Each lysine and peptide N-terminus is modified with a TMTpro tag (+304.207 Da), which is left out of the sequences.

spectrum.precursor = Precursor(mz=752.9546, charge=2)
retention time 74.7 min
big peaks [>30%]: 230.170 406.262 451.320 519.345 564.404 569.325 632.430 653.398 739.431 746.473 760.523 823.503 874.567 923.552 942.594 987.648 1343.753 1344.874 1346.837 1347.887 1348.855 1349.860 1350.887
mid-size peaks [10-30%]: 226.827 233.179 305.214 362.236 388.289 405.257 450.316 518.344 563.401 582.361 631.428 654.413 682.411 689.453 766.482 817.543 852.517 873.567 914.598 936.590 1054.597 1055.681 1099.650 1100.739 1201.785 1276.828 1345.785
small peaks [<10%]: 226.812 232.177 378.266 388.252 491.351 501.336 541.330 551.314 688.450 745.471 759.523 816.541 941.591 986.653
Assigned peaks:
451.32: y1
582.36: y2
653.40: y3
766.48: y4
823.50: y5
936.59: y6
1099.65: y7
406.26: b1
569.33: b2
682.41: b3
739.43: b4
852.52: b5
923.55: b6
1054.60: b7
551.31: b2-H2O
378.27: a1
541.33: a2
654.41: a3
305.21: whole tag
Proposed peptide: TYLGLAMK
Chance of being right: 0.99
Mods: only the fixed ones
Molecular formula: C57[13C]14H119N11[15N]4O17S
Precursor mass error: -2.2 ppm
Share of listed intensity explained: 34%
Backbone bonds with an ion: 7 of 7
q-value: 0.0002
Protein: PorV/PorQ family protein (Bd3141, Q6MIL4)
Location: 161-168
Organism: Bdellovibrio bacteriovorus
Order not shown by the fragments: none
Probable second peptide in the scan: TILGGPVLK, charge 2, m/z 753.50; its peaks: b2 519.35, y2 564.40, b3 632.43, b4 689.45, b5 746.47, y4 760.52, y5 817.54, y6 874.57, b7 942.59, y7 987.65, b8 1055.68, y8 1100.74

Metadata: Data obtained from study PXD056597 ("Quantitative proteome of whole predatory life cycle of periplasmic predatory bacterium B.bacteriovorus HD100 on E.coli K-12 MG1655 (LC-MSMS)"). Organism: Bdellovibrio bacteriovorus HD100. Conditions of this sample: strain: HD100 and K-12 MG1655; material: cell pellet; genotype: wild type; medium: Ca/HEPES buffer. Digestion protease: trypsin. Acquisition instrument: Orbitrap Fusion Lumos.